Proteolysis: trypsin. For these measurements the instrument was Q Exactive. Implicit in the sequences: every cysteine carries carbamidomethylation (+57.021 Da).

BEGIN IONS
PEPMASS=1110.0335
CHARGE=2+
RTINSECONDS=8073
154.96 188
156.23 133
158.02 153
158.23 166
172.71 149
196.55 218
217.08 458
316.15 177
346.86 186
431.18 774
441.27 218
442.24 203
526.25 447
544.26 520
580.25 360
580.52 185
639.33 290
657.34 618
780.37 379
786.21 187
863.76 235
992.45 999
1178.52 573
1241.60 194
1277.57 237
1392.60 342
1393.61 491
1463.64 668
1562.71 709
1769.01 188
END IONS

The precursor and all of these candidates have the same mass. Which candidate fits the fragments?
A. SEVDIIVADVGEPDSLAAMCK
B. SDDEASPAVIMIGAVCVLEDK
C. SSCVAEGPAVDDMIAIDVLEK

A (SEVDIIVADVGEPDSLAAMCK).

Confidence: high
Explained peaks:
- 580.25: y5
- 780.37: y7
- 992.45: y9
- 1178.52: y11
- 1277.57: y12
- 1392.60: y13
- 1463.64: y14
- 1562.71: y15
- 217.08: b2
- 316.15: b3
- 431.18: b4
- 544.26: b5
- 657.34: b6
- 526.25: b5-H2O
- 639.33: b6-H2O
- 441.27: internal-VDII
- 1393.61: y13 isotope